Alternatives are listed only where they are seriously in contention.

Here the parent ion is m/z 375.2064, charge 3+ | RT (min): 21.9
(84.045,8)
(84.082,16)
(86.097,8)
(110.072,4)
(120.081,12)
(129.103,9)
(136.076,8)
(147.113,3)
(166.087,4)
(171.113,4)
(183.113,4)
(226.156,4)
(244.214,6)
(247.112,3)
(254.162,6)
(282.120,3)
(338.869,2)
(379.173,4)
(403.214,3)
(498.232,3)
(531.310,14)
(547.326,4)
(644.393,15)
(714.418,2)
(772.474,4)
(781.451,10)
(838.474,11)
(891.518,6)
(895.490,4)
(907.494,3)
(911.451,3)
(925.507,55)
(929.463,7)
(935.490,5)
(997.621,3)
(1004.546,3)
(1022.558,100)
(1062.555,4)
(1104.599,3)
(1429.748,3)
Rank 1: TPSGHIKRPM (99%)
Modified residues: none
Monoisotopic mass: 1122.5968 Da
Precursor mass error: +0.5 ppm
Intensity explained: 70%
Backbone bonds with an ion: 8 of 9
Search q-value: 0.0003
Measured neutral mass: 1122.597 Da
Residues whose order the peaks leave open: P9-M10
Labelled peaks:
mz,ion
1022.56,y(9)
925.51,y(8)
84.08,imm. K-NH3
644.39,y(5)
531.31,y(4)
838.47,y(7)
781.45,y(6)
86.10,imm. L/I
254.16,int(RP)
110.07,imm. H
171.11,a(2)
379.17,int(PSGH)
247.11,y(2)
403.21,y(3)
1004.55,y(9)-H2O
907.49,y(8)-H2O
282.12,int(SGH)

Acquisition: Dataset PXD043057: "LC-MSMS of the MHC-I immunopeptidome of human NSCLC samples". Organism(s): Homo sapiens. Experimental condition: material: lung tumor tissue; clinical group: non-small cell lung carcinoma; extract: MHC class I immunoprecipitation (W6/32), eluted peptides. Protease digestion: not performed. Instrument used: orbitrap.